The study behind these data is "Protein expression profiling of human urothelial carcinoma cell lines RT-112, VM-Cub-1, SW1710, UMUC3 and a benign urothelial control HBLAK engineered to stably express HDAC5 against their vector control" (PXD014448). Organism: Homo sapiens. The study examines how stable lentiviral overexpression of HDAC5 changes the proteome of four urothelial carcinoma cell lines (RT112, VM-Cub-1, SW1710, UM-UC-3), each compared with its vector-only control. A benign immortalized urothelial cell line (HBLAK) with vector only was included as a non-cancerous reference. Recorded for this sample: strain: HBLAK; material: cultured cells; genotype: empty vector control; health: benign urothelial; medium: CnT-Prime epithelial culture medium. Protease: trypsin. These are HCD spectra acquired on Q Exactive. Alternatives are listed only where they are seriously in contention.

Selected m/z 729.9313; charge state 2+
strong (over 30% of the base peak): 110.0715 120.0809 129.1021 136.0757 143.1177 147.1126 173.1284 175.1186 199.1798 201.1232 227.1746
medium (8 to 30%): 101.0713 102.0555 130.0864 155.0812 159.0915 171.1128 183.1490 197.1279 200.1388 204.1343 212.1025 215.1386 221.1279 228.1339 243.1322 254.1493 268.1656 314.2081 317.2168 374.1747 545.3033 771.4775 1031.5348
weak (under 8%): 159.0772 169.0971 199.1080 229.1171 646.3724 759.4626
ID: [Carbamidomethyl]-IPGIYVLSLEIGK 70% / TVLIMELINNVAK as its M+1 isotope 10%
The fragments do not clearly separate these candidates.
Measured neutral mass: 1457.848 Da
What each peak is (top candidate):
- a1+, 143.1177
- Imm-Y, 136.0757
- y1-H2O+, 129.1021
- y1+, 147.1126
- int LSL, 314.2081
- y1-NH3+, 130.0864
- Imm-E, 102.0555
- b2+, 268.1656
- b1+, 171.1128
- y2+, 204.1343
- y3+, 317.2168
- y7+, 759.4626
- y6+, 646.3724